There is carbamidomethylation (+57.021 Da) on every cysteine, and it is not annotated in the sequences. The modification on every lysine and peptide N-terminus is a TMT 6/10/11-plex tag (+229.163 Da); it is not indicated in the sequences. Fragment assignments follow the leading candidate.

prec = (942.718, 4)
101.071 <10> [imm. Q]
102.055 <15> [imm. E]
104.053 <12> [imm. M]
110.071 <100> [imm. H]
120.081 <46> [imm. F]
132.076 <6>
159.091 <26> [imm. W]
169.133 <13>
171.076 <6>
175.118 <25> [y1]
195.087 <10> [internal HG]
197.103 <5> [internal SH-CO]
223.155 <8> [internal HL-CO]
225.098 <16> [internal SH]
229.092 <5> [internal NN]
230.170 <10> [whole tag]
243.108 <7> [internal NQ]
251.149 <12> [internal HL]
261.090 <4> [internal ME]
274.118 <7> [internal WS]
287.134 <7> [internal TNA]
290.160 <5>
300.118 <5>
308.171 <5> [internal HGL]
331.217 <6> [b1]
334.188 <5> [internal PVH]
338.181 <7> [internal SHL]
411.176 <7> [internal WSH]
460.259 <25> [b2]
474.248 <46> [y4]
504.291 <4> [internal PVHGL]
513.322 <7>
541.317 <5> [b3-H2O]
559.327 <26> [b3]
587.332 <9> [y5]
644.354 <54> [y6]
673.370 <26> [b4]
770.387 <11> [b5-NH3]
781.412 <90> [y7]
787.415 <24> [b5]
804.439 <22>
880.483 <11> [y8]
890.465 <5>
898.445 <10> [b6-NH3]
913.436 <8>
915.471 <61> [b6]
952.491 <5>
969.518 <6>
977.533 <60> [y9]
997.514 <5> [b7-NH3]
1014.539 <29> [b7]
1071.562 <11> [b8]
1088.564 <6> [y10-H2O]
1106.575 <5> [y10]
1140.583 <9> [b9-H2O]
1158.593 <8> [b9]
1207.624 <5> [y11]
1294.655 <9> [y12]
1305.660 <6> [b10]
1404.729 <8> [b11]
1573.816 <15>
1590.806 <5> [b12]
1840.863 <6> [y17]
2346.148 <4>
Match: TEVNNQVGSFVWSHLTNAMESTEPVHGLPMAR, 0.99
Elemental formula: C161[13C]4H256N45[15N]O51S2 | Calculated monoisotopic mass: 3766.8399 Da | From protein: Vitellogenin domain-containing protein (NEMVEDRAFT_v1g84136, A7RK90) | Residues: 73-104 | Protein's organism: Nematostella vectensis | Measured neutral mass: 3766.843 Da | Order not fixed by the main ion series: S13-L15, T16-E20, P29-A31

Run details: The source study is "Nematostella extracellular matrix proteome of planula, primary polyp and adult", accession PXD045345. The biological source of the sample is Nematostella vectensis. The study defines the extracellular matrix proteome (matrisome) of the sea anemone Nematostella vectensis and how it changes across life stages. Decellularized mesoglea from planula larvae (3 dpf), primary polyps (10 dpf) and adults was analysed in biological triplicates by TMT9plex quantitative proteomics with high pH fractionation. The sample: material: decellularized mesoglea (extracellular matrix). Proteins were proteolysed with trypsin. Instrument of acquisition: Q Exactive.